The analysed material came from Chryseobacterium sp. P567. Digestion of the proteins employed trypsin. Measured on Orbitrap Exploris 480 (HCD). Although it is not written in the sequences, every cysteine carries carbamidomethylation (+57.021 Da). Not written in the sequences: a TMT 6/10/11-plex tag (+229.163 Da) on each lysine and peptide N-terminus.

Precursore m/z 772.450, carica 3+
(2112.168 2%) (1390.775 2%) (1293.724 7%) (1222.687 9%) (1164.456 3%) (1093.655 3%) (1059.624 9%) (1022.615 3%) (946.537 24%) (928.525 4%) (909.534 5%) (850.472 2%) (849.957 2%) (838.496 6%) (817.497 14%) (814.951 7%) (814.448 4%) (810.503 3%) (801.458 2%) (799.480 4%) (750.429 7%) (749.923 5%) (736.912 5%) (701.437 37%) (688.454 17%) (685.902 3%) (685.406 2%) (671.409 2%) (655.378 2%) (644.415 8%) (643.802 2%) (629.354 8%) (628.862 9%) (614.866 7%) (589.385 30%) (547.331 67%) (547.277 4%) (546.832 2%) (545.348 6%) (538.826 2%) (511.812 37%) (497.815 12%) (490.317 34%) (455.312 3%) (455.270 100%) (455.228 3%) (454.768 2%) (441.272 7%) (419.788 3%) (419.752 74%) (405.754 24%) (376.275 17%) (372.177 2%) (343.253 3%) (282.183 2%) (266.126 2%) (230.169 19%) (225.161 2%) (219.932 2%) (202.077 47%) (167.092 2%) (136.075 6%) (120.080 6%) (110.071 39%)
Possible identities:
* ITTVGHAIAYIEEVVNK	near certain, 99%
Calculated monoisotopic mass: 2314.3302 Da | Backbone bonds with an ion: 15 of 16 | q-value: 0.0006 | Protein match: Acyl carrier protein (acpP, A0A0N0IUJ0) | Residues: 63-79 | Neutral mass: 2314.328 Da | Residues the ladder does not order: none
Peaks accounted for: 376.28: y1, 490.32: y2, 589.39: y3, 688.45: y4, 817.50: y5, 946.54: y6, 1059.62: y7, 1222.69: y8, 1293.72: y9, 343.25: b1, 545.35: b3, 644.42: b4, 701.44: b5, 838.50: b6, 419.75: b6²⁺, 909.53: b7, 455.27: b7²⁺, 1022.62: b8, 511.81: b8²⁺, 1093.66: b9, 547.33: b9²⁺, 628.86: b10²⁺, 685.41: b11²⁺, 749.92: b12²⁺, 814.45: b13²⁺, 799.48: y5-H2O, 928.53: y6-H2O, 810.50: a6, 266.13: int GHA, 372.18: int IEE, 110.07: Imm-H, 136.08: Imm-Y, 230.17: tag ion, 685.90: b11²⁺ M+1, 750.43: b12²⁺ M+1, 814.95: b13²⁺ M+1